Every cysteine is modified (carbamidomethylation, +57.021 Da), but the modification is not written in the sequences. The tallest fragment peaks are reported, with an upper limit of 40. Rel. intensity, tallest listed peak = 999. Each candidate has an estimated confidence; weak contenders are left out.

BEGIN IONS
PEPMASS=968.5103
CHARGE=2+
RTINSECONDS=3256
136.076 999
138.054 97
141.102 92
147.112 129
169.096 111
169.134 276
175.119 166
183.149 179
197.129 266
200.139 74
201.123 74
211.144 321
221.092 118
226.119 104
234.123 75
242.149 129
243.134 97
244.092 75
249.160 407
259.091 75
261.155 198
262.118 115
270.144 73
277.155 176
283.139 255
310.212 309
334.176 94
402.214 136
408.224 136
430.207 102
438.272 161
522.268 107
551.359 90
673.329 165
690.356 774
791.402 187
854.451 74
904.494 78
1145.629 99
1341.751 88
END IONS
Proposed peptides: {"LYGSSSPVLQLTPANFNK": 0.99}
Modifications: none | Formula: C88H138N22O27 | Calculated mass: 1935.0102 Da | Error: -2.1 ppm | Intensity explained: 77% | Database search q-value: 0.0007 | Measured neutral mass: 1935.006 Da | Specificity: one end was not made by the enzyme | Residues whose order the peaks leave open: L1-Y2, P7-V8, L9-L11, P13-A14
Marked peaks: imm. Y (136.076) | int(PA-CO) (141.102) | y1 (147.112) | int(PA) (169.096) | int(PV-CO) (169.134) | int(PV) (197.129) | int(YG) (221.092) | int(NF-CO) (234.123) | int(LQ) (242.149) | a2 (249.160) | y2 (261.155) | int(NF) (262.118) | int(TPA) (270.144) | b2 (277.155) | int(PAN) (283.139) | int(PVL) (310.212) | b3 (334.176) | y3 (408.224) | int(PANF) (430.207) | int(PVLQ) (438.272) | y4 (522.268) | y6-NH3 (673.329) | y6 (690.356) | b8 (791.402) | b11 (1145.629) | y12 (1341.751)

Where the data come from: Digestion protease: trypsin. Precursors were fragmented using HCD.